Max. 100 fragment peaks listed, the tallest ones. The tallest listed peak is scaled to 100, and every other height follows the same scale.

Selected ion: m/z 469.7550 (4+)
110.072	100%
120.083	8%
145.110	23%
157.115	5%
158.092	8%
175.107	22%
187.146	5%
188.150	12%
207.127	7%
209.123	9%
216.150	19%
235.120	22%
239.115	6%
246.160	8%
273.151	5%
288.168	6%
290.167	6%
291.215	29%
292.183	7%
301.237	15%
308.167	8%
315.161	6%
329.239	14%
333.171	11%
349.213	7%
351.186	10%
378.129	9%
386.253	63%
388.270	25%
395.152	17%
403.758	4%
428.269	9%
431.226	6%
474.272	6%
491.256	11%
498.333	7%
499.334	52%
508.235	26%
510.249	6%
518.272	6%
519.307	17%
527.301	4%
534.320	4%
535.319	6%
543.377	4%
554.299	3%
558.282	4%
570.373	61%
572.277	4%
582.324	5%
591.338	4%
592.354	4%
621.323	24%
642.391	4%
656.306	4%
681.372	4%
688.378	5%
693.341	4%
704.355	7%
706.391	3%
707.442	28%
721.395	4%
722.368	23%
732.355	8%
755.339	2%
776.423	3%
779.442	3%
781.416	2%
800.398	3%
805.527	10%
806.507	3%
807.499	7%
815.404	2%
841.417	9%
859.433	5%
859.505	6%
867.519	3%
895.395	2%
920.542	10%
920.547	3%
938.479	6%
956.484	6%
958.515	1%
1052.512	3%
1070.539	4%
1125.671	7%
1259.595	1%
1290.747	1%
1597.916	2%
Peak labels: Imm-H = 110.07, b3 = 386.25, b5 = 570.37, b4 = 499.33, b6 = 707.44, y4 = 508.24, y5 = 621.32, whole tag = 145.11, y6 = 722.37, int(PH) = 235.12, b1 = 216.15, y3 = 395.15, a2 = 301.24, a1 = 188.15, b8 = 920.54, y7-H2O = 841.42, y3-NH3 = 378.13, y1-NH3 = 158.09, y2 = 246.16, y6-H2O = 704.36, int(PH-CO) = 207.13, int(HT) = 239.12, y8-H2O = 938.48, y8 = 956.48, y7 = 859.43, b7++ = 403.76, y9 = 1070.54, y15+++ = 554.30, b7 = 806.51, y9-H2O = 1052.51
Likeliest peptide: (+144.10)-ALGLAHVNPHTLLC(+45.99)AR
P(correct): 0.99
Mods: an iTRAQ 4-plex tag on the N-terminus and methylthio (MMTS) blocking on C14; Elemental formula: C79[13C]3H138N25[15N]O20S2; Calculated mass: 1875.0093 Da; Precursor mass error: -9.8 ppm; Cleavages seen: 13 of 15; Order not fixed by the main ion series: L2-G3, A15-R16

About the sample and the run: Origin (species): Acidithiobacillus ferrooxidans ATCC 53993. Digest: trypsin. Tandem mass spectra were obtained on TripleTOF 5600.